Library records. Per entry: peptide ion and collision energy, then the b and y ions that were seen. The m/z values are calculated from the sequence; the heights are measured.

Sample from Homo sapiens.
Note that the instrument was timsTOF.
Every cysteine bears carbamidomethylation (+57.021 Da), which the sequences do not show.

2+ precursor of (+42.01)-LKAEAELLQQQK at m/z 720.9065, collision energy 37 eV
275.171, 42 y2+ / 284.197, 100 b2+ / 355.234, 52 b3+ / 484.277, 58 b4+ / 531.289, 46 y4+ / 555.314, 87 b5+ /
644.373, 29 y5+ / 684.356, 31 b6+ / 757.457, 64 y6+ / 797.440, 47 b7+ / 886.499, 33 y7+ / 910.524, 32 b8+ /
957.536, 32 y8+ / 1038.583, 28 b9+ / 1086.579, 27 y9+ / 1157.616, 91 y10+

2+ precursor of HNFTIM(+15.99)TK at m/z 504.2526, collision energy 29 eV
248.160, 26 y2+ / 252.109, 39 b2+ / 395.196, 45 y3+ / 399.178, 55 b3+ / 500.225, 57 b4+ / 508.280, 42 y4+ /
609.328, 64 y5+ / 613.309, 69 b5+ / 756.396, 45 y6+ / 760.345, 100 b6+ / 861.392, 30 b7+ / 870.439, 21 y7+

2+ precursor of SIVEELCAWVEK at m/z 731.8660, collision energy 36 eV
201.123, 36 b2+ / 276.155, 56 y2+ / 300.192, 52 b3+ / 375.224, 35 y3+ / 429.234, 61 b4+ / 558.277, 51 b5+ /
561.303, 61 y4+ / 632.340, 100 y5+ / 671.361, 21 b6+ / 792.371, 85 y6+ / 831.392, 30 b7+ / 902.429, 35 b8+ /
905.455, 61 y7+ / 1034.498, 52 y8+ / 1088.508, 32 b9+ / 1163.540, 59 y9+ / 1262.609, 39 y10+

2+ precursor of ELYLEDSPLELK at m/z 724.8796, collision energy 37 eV
243.134, 11 b2+ / 260.197, 12 y2+ / 389.239, 11 y3+ / 406.197, 97 b3+ / 502.324, 13 y4+ / 519.281, 16 b4+ /
599.376, 29 y5+ / 648.324, 17 b5+ / 686.408, 35 y6+ / 763.351, 7 b6+ / 801.435, 100 y7+ / 850.383, 14 b7+ /
930.478, 42 y8+ / 947.436, 6 b8+ / 1043.562, 83 y9+ / 1060.520, 16 b9+ / 1189.562, 5 b10+ / 1206.625, 24 y10+

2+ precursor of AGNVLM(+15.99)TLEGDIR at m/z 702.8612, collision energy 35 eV
288.203, 100 y2+ / 342.177, 49 b4+ / 455.261, 46 b5+ / 460.251, 56 y4+ / 589.294, 43 y5+ / 702.378, 58 y6+ /
703.344, 28 b7+ / 803.426, 81 y7+ / 950.461, 16 y8+ / 1063.545, 59 y9+ / 1276.657, 34 y11+

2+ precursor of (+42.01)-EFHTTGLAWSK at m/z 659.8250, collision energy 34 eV
234.145, 72 y2+ / 319.129, 71 b2+ / 420.224, 58 y3+ / 456.188, 100 b3+ / 491.261, 98 y4+ / 557.235, 63 b4+ /
604.345, 61 y5+ / 658.283, 61 b5+ / 661.367, 48 y6+ / 715.305, 51 b6+ / 762.414, 52 y7+ / 828.389, 54 b7+ /
863.462, 34 y8+ / 899.426, 51 b8+ / 1000.521, 77 y9+ / 1085.505, 94 b9+

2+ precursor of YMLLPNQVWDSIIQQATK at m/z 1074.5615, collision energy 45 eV
248.160, 11 y2+ / 295.111, 60 b2+ / 319.198, 12 y3+ / 408.195, 100 b3+ / 447.256, 30 y4+ / 521.279, 81 b4+ /
575.315, 51 y5+ / 618.332, 20 b5+ / 688.399, 45 y6+ / 732.375, 22 b6+ / 801.483, 10 y7+ / 860.433, 25 b7+ /
888.515, 13 y8+ / 959.502, 37 b8+ / 1003.542, 21 y9+ / 1145.581, 13 b9+ / 1189.621, 29 y10+ / 1260.608, 15 b10+ /
1288.690, 18 y11+ / 1416.748, 39 y12+ / 1460.724, 10 b12+ / 1573.808, 7 b13+ / 1627.844, 21 y14+

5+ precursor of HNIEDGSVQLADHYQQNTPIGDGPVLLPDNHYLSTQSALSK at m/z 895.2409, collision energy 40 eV
252.109, 14 b2+ / 347.229, 11 y3+ / 365.193, 5 b3+ / 377.162, 3 b7++ / 418.266, 17 y4+ / 426.696, 17 b8++ /
490.725, 11 b9++ / 494.236, 19 b4+ / 505.298, 12 y5+ / 547.267, 18 b10++ / 582.786, 15 b11++ / 609.263, 8 b5+ /
617.825, 9 y11++ / 633.357, 11 y6+ / 640.299, 5 b12++ / 666.284, 5 b6+ / 674.846, 10 y12++ / 708.829, 11 b13++ /
732.360, 8 y13++ / 734.404, 22 y7+ / 753.316, 26 b7+ / 780.886, 45 y14++ / 790.360, 16 b14++ / 821.436, 21 y8+ /
837.428, 29 y15++ / 852.385, 16 b8+ / 854.390, 33 b15++ / 893.970, 37 y16++ / 918.419, 45 b16++ / 934.520, 23 y9+ /
943.505, 17 y17++ / 975.440, 38 b17++ / 980.443, 4 b9+ / 992.031, 63 y18++ / 1020.542, 32 y19++ / 1025.964, 100 b18++ /
1074.491, 9 b19++ / 1078.055, 16 y20++ / 1093.527, 5 b10+ / 1097.584, 14 y10+ / 1106.566, 62 y21++ / 1131.033, 15 b20++ /
1159.543, 5 b21++ / 1163.108, 18 y22++ / 1164.564, 7 b11+ / 1211.634, 60 y23++ / 1217.057, 12 b22++ / 1234.643, 5 y11+ /
1245.568, 11 b23++ / 1262.158, 6 y24++ / 1279.591, 3 b12+ / 1319.180, 7 y25++ / 1343.628, 5 b25++ / 1348.686, 3 y12+ /
1383.209, 5 y26++ / 1416.650, 4 b13+ / 1447.238, 6 y27++ / 1456.712, 6 b27++ / 1463.713, 4 y13+ / 1560.765, 8 y14+ /
1562.752, 4 b29++ / 1673.849, 7 y15+

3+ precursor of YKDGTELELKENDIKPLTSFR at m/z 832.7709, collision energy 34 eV
292.166, 93 b2+ / 424.753, 100 y7++ / 464.214, 49 b4+ / 481.295, 92 y8++ / 694.304, 88 b6+ / 720.404, 96 y6+ /
724.399, 58 y12++ / 768.365, 76 b13++ / 807.388, 46 b7+ / 848.499, 70 y7+ / 888.954, 46 b15++ / 902.004, 50 y15++ /
936.431, 56 b8+ / 961.583, 80 y8+ / 1017.049, 35 y17++ / 1045.560, 43 y18++ / 1103.073, 67 y19++

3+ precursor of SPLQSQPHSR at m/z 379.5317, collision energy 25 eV
262.151, 50 y2+ / 356.180, 100 y6++ / 399.210, 19 y3+ / 420.210, 24 y7++ / 426.235, 32 b4+ / 476.752, 25 y8++ /
496.263, 89 y4+ / 513.267, 25 b5+ / 525.278, 48 y9++ / 624.321, 39 y5+ / 641.325, 24 b6+ / 711.353, 35 y6+ /
839.412, 38 y7+ / 875.437, 21 b8+ / 952.496, 37 y8+

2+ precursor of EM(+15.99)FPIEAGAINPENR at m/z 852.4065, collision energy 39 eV
277.085, 29 b2+ / 289.162, 29 y2+ / 424.154, 27 b3+ / 515.257, 100 y4+ / 521.206, 46 b4+ / 629.300, 12 y5+ /
634.291, 32 b5+ / 742.384, 18 y6+ / 763.333, 8 b6+ / 813.421, 24 y7+ / 834.370, 22 b7+ / 870.443, 52 y8+ /
941.480, 27 y9+ / 962.429, 13 b9+ / 1070.522, 17 y10+ / 1075.513, 18 b10+ / 1183.607, 20 y11+ / 1189.556, 16 b11+ /
1280.659, 11 y12+ / 1427.728, 14 y13+

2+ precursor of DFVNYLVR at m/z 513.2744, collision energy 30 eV
263.103, 16 b2+ / 274.187, 11 y2+ / 362.171, 3 b3+ / 387.271, 25 y3+ / 476.214, 3 b4+ / 550.335, 22 y4+ /
639.277, 6 b5+ / 664.378, 100 y5+ / 752.361, 4 b6+ / 763.446, 73 y6+ / 851.430, 4 b7+ / 910.515, 5 y7+